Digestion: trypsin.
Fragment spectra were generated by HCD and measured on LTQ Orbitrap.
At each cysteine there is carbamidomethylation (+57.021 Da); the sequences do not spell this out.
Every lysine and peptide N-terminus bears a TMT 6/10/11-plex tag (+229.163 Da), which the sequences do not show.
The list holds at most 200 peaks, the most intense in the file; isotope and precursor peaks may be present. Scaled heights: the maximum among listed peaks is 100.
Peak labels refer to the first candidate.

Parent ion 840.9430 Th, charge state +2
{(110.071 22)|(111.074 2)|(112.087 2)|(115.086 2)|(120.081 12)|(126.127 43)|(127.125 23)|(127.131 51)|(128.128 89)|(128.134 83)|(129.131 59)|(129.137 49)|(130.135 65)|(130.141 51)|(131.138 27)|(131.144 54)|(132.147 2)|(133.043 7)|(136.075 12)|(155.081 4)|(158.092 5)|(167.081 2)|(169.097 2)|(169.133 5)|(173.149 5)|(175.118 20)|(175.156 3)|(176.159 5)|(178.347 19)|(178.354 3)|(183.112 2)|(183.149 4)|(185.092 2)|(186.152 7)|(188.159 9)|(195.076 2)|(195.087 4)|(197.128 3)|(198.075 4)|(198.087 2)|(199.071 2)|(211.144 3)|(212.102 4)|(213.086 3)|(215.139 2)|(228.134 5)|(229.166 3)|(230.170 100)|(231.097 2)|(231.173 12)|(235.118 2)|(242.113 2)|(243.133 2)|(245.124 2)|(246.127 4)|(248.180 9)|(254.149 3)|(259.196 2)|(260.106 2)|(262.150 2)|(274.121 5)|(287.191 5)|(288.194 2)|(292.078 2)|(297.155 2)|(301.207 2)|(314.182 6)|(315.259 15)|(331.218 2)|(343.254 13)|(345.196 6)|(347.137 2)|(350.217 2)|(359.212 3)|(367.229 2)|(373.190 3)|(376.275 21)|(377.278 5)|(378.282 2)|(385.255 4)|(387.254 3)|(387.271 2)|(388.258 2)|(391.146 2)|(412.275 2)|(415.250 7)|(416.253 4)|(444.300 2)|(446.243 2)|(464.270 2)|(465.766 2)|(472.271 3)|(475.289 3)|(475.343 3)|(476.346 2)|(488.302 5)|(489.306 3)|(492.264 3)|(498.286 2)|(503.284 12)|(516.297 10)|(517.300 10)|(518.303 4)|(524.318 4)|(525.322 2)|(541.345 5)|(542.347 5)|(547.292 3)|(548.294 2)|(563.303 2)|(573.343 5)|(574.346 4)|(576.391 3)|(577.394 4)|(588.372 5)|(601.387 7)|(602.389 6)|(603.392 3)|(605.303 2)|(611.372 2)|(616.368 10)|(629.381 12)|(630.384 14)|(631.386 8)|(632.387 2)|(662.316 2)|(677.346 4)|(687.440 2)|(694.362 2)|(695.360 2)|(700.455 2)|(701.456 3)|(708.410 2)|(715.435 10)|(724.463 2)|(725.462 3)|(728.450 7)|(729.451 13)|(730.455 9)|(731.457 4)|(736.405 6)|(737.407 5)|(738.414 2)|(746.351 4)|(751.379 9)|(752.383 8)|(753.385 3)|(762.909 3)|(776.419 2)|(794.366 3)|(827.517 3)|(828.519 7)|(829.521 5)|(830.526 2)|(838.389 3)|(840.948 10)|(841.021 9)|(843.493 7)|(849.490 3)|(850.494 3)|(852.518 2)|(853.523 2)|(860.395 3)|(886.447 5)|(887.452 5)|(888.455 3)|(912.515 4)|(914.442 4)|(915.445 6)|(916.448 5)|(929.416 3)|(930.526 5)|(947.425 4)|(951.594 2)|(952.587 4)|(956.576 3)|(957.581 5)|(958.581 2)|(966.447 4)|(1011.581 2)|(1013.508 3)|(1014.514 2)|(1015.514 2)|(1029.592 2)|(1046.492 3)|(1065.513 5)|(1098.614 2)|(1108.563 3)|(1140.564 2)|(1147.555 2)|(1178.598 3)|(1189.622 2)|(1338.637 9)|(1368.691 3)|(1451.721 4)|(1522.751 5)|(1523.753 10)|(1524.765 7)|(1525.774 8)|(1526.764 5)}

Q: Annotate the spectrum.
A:
y1	175.118
y2	262.150
y4	492.264
y7	838.389
y8	966.447
y9	1065.513
y10	1178.598
y11	1338.637
b1	343.254
b2	503.284
b3	616.368
b4	715.435
b5	843.493
b6	930.526
b7	1029.592
b8	1189.622
y1-NH3	158.092
y2-NH3	245.124
b6-H2O	912.515
b7-H2O	1011.581
a1	315.259
a2	475.289
a3	588.372
a4	687.440
imm R-NH3	112.087
imm C(cam)	133.043
cleaved tag	230.170
tag reporter	126.127
tag reporter	127.125
tag reporter	127.131
tag reporter	128.128
tag reporter	128.134
tag reporter	129.131
tag reporter	129.137
tag reporter	130.135
tag reporter	130.141
tag reporter	131.138
tag reporter	131.144
tag reporter 13C	132.147
cleaved tag 13C	231.173

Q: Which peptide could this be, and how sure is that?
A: {"LCLVQSVCMVSR": 0.99}
Probable co-eluting peptide: GQTLVVQFTVK (2+), giving y1 376.275, b2 415.250, y2 475.343, b3 516.297, y3 576.391, b4 629.381, b5 728.450, b6 827.517